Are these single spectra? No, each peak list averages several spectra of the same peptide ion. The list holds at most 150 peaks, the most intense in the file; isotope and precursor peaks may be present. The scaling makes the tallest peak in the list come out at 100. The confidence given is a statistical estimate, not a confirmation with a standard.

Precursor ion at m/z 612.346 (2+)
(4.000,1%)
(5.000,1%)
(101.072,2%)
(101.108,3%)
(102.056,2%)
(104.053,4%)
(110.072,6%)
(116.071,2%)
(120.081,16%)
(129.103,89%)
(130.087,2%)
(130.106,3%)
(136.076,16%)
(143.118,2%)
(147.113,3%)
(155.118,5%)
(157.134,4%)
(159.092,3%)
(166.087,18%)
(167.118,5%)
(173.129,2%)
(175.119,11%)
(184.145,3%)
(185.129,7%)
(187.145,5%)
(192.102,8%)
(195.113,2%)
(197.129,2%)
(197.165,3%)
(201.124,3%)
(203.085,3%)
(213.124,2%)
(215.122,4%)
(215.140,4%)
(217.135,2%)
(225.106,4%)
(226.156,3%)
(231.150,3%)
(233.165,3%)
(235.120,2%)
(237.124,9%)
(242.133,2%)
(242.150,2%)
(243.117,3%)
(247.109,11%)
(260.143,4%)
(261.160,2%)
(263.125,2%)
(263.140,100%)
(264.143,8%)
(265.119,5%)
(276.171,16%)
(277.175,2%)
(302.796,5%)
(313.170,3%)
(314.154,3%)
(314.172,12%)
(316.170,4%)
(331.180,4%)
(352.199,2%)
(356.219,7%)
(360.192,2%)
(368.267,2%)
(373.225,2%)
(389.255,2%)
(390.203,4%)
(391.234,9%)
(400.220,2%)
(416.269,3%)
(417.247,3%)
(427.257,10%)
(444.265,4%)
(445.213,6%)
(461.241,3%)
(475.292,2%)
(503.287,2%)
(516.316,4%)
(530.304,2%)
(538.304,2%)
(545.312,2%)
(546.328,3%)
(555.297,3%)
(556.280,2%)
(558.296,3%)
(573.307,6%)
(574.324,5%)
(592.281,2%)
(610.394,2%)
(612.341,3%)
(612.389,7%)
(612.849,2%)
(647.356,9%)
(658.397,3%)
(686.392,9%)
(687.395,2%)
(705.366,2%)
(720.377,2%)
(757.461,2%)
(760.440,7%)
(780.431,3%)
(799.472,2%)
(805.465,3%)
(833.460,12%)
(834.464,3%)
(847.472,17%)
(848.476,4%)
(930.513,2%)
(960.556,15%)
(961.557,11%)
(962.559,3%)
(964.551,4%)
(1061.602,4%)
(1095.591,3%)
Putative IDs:
* KMALELFKPF, firm
Modifications: none | Elemental formula: C60H94N12O13S | Share of listed intensity explained: 43% | Protein match: DNA-directed RNA polymerase subunit beta' (rpoC, P0A8T7) | Organism: Escherichia coli
Assigned peaks:
- 101.108: a1
- 102.056: Imm-E
- 104.053: Imm-M
- 120.081: Imm-F
- 166.087: y1
- 242.133: b2-H2O
- 243.117: b2-NH3
- 260.143: b2
- 263.140: y2
- 264.143: y2+i
- 313.170: b3-H2O
- 314.154: b3-NH3
- 314.172: ALE internal
- 316.170: MAL internal
- 331.180: b3
- 356.219: LEL internal
- 373.225: y3-H2O
- 389.255: LFK internal
- 390.203: ELF internal
- 391.234: y3
- 416.269: a4
- 427.257: ALEL internal
- 444.265: b4
- 445.213: MALE internal
- 503.287: LELF internal
- 538.304: y4
- 545.312: a5
- 555.297: b5-H2O
- 556.280: b5-NH3
- 573.307: b5
- 612.341: precursor^2
- 612.849: precursor^2+i
- 658.397: a6
- 686.392: b6
- 687.395: b6+i
- 780.431: y6
- 805.465: a7
- 833.460: b7
- 834.464: b7+i
- 964.551: y8
- 1095.591: y9

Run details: The sample is from Escherichia coli. Precursors were fragmented using HCD.